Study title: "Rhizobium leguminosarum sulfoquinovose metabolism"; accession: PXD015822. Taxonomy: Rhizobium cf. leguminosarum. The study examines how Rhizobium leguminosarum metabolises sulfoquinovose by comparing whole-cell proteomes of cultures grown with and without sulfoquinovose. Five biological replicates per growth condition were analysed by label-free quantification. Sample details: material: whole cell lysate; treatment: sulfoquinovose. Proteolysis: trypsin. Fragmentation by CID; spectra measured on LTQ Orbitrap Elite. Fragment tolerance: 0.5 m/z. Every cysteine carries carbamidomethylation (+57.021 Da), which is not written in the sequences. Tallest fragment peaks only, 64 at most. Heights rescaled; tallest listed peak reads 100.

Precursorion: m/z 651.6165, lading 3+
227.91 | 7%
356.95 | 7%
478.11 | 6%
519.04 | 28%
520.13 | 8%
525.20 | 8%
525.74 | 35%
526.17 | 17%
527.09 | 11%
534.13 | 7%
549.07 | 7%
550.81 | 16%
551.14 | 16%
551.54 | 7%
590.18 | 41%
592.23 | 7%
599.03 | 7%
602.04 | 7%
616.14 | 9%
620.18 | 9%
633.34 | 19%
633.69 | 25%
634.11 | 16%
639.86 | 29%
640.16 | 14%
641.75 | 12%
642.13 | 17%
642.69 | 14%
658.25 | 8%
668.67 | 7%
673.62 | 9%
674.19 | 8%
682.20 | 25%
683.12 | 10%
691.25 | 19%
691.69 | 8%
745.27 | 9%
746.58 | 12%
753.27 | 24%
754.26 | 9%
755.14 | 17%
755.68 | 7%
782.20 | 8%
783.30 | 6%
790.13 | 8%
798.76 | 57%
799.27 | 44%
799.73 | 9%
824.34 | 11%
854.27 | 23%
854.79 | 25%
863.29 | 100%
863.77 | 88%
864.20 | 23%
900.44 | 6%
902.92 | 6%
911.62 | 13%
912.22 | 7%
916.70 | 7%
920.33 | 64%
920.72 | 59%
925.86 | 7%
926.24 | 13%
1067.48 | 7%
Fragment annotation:
519.04 y4
590.18 y5
753.27 y6
900.44 y7
633.69 y10^2+
691.25 y11^2+
755.14 y12^2+
798.76 y13^2+
863.29 y14^2+
920.33 y15^2+
227.91 b2
356.95 b3
782.20 b13^2+
682.20 b11^2+ or y11-H2O^2+
520.13 y4 isotope
754.26 y6 isotope
Suggested sequence: INESQDNHDFYAETNR
Confidence: almost certain, 99%
Alternative assignments: none
Modifications: none | Calculated monoisotopic mass: 1951.8296 Da | Intensity explained: 38% | Cleavages seen: 11 of 15 | Neutral mass: 1951.828 Da | Stretches of unproven order: N7-D9, T14-R16